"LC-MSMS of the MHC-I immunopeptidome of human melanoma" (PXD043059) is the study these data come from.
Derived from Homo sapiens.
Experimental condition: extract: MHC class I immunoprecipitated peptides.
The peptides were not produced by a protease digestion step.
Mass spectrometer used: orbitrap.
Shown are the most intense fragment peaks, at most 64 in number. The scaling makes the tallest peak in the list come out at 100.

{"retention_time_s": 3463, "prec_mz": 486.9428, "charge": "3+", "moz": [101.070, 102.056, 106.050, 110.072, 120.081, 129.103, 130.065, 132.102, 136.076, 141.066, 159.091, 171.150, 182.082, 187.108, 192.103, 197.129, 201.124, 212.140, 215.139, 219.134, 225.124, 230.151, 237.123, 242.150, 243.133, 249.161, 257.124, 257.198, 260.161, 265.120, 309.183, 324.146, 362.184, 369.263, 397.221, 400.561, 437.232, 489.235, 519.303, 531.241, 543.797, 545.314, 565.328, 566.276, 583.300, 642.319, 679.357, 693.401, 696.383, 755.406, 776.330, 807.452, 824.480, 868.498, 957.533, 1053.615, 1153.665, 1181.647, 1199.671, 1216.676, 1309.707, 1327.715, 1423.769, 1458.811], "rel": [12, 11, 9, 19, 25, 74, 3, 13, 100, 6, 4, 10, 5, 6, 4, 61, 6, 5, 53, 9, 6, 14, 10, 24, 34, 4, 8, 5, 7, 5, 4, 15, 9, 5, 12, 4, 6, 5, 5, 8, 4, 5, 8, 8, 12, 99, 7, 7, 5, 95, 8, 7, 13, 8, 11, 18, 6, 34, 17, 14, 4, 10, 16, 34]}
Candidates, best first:
- ELYTKKLWHQL (99%)
Elemental formula: C70H107N17O17
Precursor mass error: +2.4 ppm
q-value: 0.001
From protein: 26S proteasome non-ATPase regulatory subunit 13 (PSMD13, Q9UNM6)
Taxon: Homo sapiens
Measured neutral mass: 1457.807 Da
Residues whose order the peaks leave open: E1-L2, T4-K5
Fragment annotation: 101.070 -> immonium Q, 102.056 -> a1, 110.072 -> immonium H, 132.102 -> y1, 136.076 -> immonium Y, 159.091 -> immonium W, 215.139 -> a2, 225.124 -> b2-H2O, 242.150 -> y2-H2O, 243.133 -> b2, 260.161 -> y2, 397.221 -> y3, 437.232 -> internal-LWH, 489.235 -> b4-H2O, 565.328 -> internal-KLWH, 566.276 -> y4-NH3, 583.300 -> y4, 679.357 -> y5-NH3, 696.383 -> y5, 807.452 -> y6-NH3, 824.480 -> y6, 1053.615 -> y8, 1181.647 -> b9-H2O, 1199.671 -> b9, 1216.676 -> y9, 1309.707 -> b10-H2O, 1327.715 -> b10, 1458.811 -> precursor